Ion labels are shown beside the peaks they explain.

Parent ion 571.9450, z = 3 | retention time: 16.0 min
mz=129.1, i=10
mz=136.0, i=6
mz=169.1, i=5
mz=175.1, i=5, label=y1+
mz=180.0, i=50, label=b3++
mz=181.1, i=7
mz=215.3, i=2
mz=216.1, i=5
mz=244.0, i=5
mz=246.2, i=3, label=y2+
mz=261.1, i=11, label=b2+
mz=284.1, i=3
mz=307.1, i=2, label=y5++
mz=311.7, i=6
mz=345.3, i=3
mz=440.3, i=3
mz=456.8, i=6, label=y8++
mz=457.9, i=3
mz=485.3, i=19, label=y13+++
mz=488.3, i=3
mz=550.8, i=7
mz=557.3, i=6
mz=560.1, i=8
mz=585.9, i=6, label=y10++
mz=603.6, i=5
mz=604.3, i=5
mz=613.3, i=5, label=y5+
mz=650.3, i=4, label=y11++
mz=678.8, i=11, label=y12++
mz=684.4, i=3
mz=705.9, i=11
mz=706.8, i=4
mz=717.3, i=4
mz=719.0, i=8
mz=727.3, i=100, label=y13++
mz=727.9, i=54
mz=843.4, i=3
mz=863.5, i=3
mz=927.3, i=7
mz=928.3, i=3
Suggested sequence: LM(+15.99)PGEEEVAENPRAR
Estimated probability: 0.99
Modifications: oxidation on M2
Formula: C70H116N22O26S
Calculated monoisotopic mass: 1712.8152 Da
Intensity explained: 54%
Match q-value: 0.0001
Neutral mass: 1712.813 Da

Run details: The protein sample was treated with trypsin for digestion. Instrument = Orbitrap Fusion; fragmentation = HCD. Fragment tolerance: 0.5 m/z.